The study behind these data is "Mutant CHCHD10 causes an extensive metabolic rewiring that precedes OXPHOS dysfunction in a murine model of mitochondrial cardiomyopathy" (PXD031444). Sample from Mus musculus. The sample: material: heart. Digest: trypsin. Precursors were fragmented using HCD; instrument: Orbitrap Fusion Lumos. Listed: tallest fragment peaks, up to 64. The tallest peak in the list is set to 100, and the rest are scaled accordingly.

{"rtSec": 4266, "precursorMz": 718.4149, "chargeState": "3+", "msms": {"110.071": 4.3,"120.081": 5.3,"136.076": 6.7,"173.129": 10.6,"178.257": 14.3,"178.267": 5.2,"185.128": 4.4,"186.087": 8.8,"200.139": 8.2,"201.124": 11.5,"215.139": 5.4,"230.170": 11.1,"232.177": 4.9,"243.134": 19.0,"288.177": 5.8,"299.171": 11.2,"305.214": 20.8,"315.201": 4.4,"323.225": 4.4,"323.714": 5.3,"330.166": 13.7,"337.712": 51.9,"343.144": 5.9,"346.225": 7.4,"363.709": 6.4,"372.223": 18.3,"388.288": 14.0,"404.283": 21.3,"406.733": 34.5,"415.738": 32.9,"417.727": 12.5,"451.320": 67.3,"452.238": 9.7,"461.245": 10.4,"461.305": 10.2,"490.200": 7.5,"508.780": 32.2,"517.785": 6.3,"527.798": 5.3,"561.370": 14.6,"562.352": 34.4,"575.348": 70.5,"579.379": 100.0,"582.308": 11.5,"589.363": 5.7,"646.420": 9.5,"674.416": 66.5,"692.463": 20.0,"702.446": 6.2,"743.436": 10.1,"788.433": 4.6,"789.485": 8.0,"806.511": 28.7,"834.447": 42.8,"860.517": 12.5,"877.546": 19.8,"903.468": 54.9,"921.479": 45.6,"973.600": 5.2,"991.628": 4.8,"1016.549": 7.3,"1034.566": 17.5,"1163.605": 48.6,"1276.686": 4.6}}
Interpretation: (+304.21)-VGNVC(+57.02)SLEIANIQK(+304.21) (0.99)
PTMs: a TMTpro tag on the N-terminus, carbamidomethylation on C5 and a TMTpro tag on K14; Theoretical neutral mass: 2152.2171 Da; Mass error: +2.7 ppm; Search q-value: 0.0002; Order not fixed by the main ion series: none
Annotation:
  173.129 int SL-CO
  185.128 int IA
  186.087 int AN
  201.124 int SL
  215.139 int LE-CO
  243.134 int LE
  299.171 int IAN
  305.214 cleaved tag
  330.166 int SLE
  404.283 b1
  451.320 y1
  461.305 b2
  490.200 int C(+57.02)SLE
  561.370 y2-H2O
  562.352 y2-NH3
  575.348 b3
  579.379 y2
  646.420 a4
  674.416 b4
  692.463 y3
  789.485 y4-NH3
  806.511 y4
  834.447 b5
  860.517 y5-NH3
  877.546 y5
  903.468 b6-H2O
  921.479 b6
  973.600 y6-NH3
  1016.549 b7-H2O
  1034.566 b7
  1163.605 b8
  1276.686 b9